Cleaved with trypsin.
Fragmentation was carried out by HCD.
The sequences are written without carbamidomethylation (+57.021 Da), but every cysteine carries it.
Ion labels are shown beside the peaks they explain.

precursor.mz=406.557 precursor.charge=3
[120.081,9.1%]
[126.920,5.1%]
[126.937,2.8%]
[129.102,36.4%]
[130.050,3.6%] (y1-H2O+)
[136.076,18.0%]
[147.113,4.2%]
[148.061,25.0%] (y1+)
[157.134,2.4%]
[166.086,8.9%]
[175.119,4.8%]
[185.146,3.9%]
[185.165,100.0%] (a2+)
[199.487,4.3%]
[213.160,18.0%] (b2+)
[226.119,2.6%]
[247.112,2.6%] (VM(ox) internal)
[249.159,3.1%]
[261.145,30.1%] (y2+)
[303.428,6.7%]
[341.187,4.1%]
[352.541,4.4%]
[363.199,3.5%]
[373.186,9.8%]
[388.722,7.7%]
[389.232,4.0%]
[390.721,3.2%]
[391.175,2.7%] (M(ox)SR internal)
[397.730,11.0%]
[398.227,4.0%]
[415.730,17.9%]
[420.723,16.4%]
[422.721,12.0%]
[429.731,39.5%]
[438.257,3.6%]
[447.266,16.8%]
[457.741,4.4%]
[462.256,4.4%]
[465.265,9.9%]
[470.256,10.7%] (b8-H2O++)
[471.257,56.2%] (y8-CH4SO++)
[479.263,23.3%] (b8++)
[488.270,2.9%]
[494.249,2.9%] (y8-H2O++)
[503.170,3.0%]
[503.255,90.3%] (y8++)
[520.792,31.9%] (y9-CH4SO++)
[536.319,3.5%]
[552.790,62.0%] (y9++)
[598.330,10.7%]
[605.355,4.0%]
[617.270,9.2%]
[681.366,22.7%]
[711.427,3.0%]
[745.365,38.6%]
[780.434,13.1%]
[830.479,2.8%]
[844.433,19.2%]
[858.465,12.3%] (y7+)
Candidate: LVM(ox)SRPEKIE - confident, 99%
Modified residues: oxidation on M3 | Molecular formula: C52H92N14O17S | Explained intensity: 53% | Bond coverage: 5 of 9 | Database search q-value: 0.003 | Precursor neutral mass: 1216.649 Da | Order taken from the database: S4-K8